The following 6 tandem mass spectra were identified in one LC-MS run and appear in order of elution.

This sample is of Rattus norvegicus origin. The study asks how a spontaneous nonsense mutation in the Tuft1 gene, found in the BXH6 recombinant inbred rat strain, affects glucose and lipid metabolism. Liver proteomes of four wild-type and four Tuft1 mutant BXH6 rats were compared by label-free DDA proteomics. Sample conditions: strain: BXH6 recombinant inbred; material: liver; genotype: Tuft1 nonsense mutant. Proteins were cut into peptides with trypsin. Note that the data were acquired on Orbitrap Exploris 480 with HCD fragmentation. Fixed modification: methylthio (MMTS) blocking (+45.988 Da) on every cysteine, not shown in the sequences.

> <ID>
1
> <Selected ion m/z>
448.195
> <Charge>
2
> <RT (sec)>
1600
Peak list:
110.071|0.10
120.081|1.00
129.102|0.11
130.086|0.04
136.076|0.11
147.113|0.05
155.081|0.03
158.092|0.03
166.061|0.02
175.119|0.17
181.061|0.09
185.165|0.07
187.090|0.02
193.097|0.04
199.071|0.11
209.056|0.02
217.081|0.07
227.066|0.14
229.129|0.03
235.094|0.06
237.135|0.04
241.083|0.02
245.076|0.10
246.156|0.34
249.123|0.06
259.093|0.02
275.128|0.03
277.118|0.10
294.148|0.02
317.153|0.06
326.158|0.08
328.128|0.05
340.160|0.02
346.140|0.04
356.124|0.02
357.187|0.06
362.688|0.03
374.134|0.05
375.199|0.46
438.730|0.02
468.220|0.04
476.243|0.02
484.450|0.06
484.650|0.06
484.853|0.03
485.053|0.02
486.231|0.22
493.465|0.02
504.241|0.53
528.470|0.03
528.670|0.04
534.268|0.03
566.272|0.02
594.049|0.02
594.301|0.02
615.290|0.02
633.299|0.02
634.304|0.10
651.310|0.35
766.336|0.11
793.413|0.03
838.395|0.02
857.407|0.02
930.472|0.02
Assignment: EDFEEAR (very strong)
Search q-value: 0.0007; Organism: Rattus norvegicus
Matched peaks: 175.119 = y1+ | 246.156 = y2+ | 375.199 = y3+ | 504.241 = y4+ | 651.310 = y5+ | 326.158 = y5++ | 766.336 = y6+ | 245.076 = b2+ | 158.092 = y1-NH3+ | 229.129 = y2-NH3+ | 357.187 = y3-H2O+ | 486.231 = y4-H2O+ | 633.299 = y5-H2O+ | 317.153 = y5-H2O++ | 227.066 = b2-H2O+ | 374.134 = b3-H2O+ | 217.081 = a2+ | 241.083 = EE-H2O internal | 249.123 = FE-CO internal | 259.093 = EE internal | 277.118 = FE internal | 120.081 = imm. F

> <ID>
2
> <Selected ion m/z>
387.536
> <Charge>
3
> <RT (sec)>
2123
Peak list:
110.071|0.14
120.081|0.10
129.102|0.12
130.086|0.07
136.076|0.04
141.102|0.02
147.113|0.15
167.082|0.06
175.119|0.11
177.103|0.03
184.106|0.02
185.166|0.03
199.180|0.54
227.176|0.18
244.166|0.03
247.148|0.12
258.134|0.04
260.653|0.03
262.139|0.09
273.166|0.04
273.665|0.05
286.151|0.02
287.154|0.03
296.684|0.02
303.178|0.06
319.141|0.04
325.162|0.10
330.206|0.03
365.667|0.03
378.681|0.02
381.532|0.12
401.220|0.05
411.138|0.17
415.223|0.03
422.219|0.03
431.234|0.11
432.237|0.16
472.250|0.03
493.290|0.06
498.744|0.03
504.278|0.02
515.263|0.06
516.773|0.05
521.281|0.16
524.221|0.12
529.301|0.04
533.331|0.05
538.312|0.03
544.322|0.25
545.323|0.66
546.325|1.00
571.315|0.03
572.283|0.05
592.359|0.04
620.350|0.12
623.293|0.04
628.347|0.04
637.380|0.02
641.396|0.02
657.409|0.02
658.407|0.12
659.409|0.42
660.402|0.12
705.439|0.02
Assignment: QGRPVVICDK (very strong)
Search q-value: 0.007; Organism: Rattus norvegicus
Matched peaks: 147.113 = y1+ | 262.139 = y2+ | 411.138 = y3+ | 524.221 = y4+ | 623.293 = y5+ | 516.773 = y9++ | 538.312 = b5+ | 637.380 = b6+ | 129.102 = y1-H2O+ | 130.086 = y1-NH3+ | 325.162 = b3-NH3+ | 422.219 = b4-NH3+ | 521.281 = b5-NH3+ | 260.653 = b5-H2O++ | 620.350 = b6-NH3+ | 498.744 = b9-H2O++ | 381.532 = prec-H2O+++

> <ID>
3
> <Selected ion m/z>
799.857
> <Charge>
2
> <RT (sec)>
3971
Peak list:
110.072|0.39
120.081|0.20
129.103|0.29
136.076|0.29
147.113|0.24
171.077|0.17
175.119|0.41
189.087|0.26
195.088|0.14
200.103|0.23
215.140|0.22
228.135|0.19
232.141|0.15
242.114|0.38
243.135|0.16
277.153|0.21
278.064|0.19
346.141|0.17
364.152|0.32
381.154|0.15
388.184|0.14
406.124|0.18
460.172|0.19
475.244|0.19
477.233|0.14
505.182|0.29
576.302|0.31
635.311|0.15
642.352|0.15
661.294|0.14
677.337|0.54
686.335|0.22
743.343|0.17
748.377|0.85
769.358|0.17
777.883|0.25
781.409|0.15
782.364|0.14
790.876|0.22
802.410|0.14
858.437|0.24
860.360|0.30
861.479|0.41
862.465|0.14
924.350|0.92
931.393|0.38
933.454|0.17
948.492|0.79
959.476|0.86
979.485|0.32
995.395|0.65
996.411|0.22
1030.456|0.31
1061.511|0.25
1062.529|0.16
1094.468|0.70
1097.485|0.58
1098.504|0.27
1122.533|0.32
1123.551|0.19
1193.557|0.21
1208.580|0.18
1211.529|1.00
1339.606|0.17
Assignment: TSAQNCSLATTWNR (very strong)
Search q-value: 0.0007; Organism: Rattus norvegicus
Matched peaks: 175.119 = y1+ | 475.244 = y3+ | 677.337 = y5+ | 748.377 = y6+ | 948.492 = y8+ | 1097.485 = y9+ | 1211.529 = y10+ | 1339.606 = y11+ | 189.087 = b2+ | 388.184 = b4+ | 661.294 = y11-H2O++ | 171.077 = b2-H2O+ | 242.114 = b3-H2O+

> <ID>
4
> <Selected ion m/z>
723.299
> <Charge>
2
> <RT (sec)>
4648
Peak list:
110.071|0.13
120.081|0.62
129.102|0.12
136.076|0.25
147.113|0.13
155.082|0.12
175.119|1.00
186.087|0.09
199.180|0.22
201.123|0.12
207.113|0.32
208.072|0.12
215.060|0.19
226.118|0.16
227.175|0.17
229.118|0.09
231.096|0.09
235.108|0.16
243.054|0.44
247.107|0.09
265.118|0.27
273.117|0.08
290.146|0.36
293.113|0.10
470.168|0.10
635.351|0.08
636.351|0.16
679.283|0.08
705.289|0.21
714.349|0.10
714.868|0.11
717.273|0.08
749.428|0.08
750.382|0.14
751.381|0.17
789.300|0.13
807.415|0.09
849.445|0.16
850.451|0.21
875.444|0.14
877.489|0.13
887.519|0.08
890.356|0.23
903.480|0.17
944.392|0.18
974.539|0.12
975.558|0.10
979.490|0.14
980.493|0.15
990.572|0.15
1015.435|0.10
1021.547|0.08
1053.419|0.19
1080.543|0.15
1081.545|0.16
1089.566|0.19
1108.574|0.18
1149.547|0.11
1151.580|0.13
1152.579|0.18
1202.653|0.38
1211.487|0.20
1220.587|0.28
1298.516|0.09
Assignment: FSGTYTCMNTFK (very strong)
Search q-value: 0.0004; Organism: Rattus norvegicus
Matched peaks: 147.113 = y1+ | 890.356 = y7+ | 1053.419 = y8+ | 1211.487 = y10+ | 1298.516 = y11+ | 235.108 = b2+ | 129.102 = y1-H2O+ | 207.113 = a2+ | 120.081 = imm. F | 136.076 = imm. Y

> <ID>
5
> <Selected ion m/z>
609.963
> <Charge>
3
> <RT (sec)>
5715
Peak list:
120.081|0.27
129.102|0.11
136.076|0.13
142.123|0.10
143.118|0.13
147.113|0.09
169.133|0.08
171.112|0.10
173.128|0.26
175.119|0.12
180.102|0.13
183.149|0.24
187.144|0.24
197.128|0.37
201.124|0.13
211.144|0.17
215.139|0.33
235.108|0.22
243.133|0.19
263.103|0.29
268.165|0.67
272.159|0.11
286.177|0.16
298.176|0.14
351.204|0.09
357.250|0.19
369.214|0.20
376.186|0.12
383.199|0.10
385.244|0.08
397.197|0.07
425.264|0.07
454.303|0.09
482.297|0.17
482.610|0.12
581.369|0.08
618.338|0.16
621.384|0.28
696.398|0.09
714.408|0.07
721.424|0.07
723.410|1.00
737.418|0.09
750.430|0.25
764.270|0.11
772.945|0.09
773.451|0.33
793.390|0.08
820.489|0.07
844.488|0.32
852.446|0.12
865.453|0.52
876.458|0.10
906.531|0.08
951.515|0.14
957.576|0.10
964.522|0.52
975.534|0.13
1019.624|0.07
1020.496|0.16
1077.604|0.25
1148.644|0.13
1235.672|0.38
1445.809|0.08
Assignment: LM(+15.99)CPQEIVDYIADKK (strong)
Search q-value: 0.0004; Organism: Rattus norvegicus
Matched peaks: 147.113 = y1+ | 737.418 = y6+ | 369.214 = y6++ | 852.446 = y7+ | 951.515 = y8+ | 764.270 = b6+ | 129.102 = y1-H2O+ | 197.128 = b2-CH4SO+ | 136.076 = imm. Y
Likely interfering peptide: LTAVPLSALVDEPVHIR, charge 3, m/z 610.69; its peaks: 175.119 = y1+ | 215.139 = b2+ | 286.177 = b3+ | 385.244 = b4+ | 425.264 = y3+ | 482.297 = b5+ | 621.384 = y5+ | 750.430 = y6+ | 865.453 = y7+ | 964.522 = y8+ | 1077.604 = y9+ | 1148.644 = y10+ | 1235.672 = y11+ | 1445.809 = y13+

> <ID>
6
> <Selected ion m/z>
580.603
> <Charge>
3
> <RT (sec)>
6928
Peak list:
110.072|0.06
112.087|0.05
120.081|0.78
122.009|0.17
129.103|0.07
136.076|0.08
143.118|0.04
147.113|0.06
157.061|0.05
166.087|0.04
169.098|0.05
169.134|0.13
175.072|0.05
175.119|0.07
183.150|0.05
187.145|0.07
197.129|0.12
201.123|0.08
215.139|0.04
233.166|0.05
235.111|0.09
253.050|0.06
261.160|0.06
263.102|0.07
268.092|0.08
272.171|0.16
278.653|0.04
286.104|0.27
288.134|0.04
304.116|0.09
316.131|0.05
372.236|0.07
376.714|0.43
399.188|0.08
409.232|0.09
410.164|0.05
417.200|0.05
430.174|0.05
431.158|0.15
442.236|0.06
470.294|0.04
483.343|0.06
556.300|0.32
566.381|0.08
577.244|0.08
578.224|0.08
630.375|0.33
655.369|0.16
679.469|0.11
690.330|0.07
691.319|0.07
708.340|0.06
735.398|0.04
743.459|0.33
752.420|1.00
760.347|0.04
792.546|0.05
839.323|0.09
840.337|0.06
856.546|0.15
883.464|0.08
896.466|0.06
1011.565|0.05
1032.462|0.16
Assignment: QGFDFLCMPVFHPR (very strong)
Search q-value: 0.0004
Matched peaks: 175.119 = y1+ | 272.171 = y2+ | 409.232 = y3+ | 556.300 = y4+ | 278.653 = y4++ | 655.369 = y5+ | 752.420 = y6+ | 376.714 = y6++ | 883.464 = y7+ | 442.236 = y7++ | 1032.462 = y8+ | 708.340 = b6+ | 735.398 = y6-NH3+ | 316.131 = b3-NH3+ | 430.174 = b4-H2O+ | 431.158 = b4-NH3+ | 577.244 = b5-H2O+ | 578.224 = b5-NH3+ | 690.330 = b6-H2O+ | 839.323 = b7-H2O+ | 169.134 = PV-CO internal | 197.129 = PV internal | 233.166 = FL-CO internal | 261.160 = FL internal | 263.102 = FD internal | 110.072 = imm. H | 112.087 = imm. R-NH3 | 120.081 = imm. F